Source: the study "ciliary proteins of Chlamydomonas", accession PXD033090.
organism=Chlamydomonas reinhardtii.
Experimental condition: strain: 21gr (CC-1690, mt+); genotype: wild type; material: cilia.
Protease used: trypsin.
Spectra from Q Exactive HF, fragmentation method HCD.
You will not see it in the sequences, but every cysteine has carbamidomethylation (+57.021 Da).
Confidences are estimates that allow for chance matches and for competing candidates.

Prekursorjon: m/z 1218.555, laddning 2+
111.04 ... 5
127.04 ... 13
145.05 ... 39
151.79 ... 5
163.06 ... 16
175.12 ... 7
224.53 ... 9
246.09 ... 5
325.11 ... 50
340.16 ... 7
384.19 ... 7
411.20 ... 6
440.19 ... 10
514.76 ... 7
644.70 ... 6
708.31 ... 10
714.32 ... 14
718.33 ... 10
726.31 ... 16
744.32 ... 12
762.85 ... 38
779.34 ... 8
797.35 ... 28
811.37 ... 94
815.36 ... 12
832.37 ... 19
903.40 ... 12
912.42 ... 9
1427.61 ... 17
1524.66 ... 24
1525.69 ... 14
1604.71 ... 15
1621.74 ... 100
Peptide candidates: {"ATGGAAGGSGGAPPPGGGGGAAAGGGGGGNSNR": 0.90}
Modifications: none | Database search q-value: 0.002 | Source protein: Flagellar associated protein (CHLRE_12g536600v5, A0A2K3D574) | Protein positions: 1243-1275 | Taxon: Chlamydomonas reinhardtii | Measured neutral mass: 2435.095 Da
Peak annotations: 1621.74 y21, 811.37 y21^2+, 762.85 y20^2+, 797.35 b12-H2O, 832.37 y10, 726.31 b11-H2O, 1604.71 y21-NH3, 714.32 y19^2+, 903.40 y11, 815.36 b12, 744.32 b11, 718.33 y8, 912.42 b13, 340.16 b5-H2O, 175.12 y1, 411.20 b6-H2O